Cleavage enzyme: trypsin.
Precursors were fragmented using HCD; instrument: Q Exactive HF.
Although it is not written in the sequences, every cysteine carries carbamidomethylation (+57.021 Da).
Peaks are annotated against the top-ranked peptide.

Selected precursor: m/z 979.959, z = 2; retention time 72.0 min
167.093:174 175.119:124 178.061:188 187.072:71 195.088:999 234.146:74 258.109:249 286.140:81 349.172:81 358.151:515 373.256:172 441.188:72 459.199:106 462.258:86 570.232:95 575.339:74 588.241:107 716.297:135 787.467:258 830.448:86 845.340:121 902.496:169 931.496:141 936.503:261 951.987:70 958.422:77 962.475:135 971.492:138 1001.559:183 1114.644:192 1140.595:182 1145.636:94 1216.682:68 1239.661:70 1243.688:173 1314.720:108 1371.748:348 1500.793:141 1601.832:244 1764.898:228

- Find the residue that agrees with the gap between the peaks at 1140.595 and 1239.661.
  The residue matching the gap of 99.066 is valine (V), residue mass 99.068.

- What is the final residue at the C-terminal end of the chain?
  K (lysine).

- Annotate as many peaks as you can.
  234.146 y2 +SK, 349.172 y3 +D, 462.258 y4 +I, 575.339 y5 +L, 936.503 y8 +PTY, 1140.595 y10 +GF, 1239.661 y11 +V, 187.072 b2 +AD, 258.109 b3 +A

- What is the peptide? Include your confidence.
  ADAMSDEVGFPTYLIDSK
How sure: 99%
Likely also present: GHYTEGAELVDSVLDVVR/2 at m/z 980.00, with 175.119 y1, 195.088 b2, 358.151 b3, 373.256 y3, 459.199 b4, 588.241 b5, 716.297 b7, 787.467 y7, 845.340 b8, 902.496 y8, 958.422 b9, 1001.559 y9, 1114.644 y10, 1243.688 y11, 1314.720 y12, 1371.748 y13, 1500.793 y14, 1601.832 y15, 1764.898 y16